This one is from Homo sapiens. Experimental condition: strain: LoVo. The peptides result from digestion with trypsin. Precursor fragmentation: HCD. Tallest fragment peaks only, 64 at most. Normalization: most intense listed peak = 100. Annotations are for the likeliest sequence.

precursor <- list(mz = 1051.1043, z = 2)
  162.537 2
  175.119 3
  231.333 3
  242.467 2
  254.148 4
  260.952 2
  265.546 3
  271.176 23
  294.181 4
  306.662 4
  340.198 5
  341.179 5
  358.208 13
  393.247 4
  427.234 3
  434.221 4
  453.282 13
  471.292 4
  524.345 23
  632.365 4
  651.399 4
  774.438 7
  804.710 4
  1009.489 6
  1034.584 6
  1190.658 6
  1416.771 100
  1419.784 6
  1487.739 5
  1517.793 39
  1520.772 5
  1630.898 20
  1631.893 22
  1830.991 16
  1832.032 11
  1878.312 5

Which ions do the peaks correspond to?
- 175.119: y1+
- 254.148: b2-NH3+
- 271.176: b2+
- 340.198: b3-H2O+
- 341.179: b3-NH3+
- 358.208: b3+
- 434.221: y3+
- 453.282: b4-H2O+
- 471.292: b4+
- 774.438: y6+
- 1034.584: y8+
- 1190.658: y10+
- 1416.771: y12+
- 1517.793: y13+
- 1630.898: y14+
- 1631.893: y14+ isotope
- 1830.991: y16+

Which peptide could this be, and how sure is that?
#1 [Carbamyl]-VKSILTPEGVFILNLVC[Carbamidomethyl]R, 0.90

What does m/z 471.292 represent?
m/z 471.292 is due to b4+, that is, the first 4 residues (VKSI), charge 1+.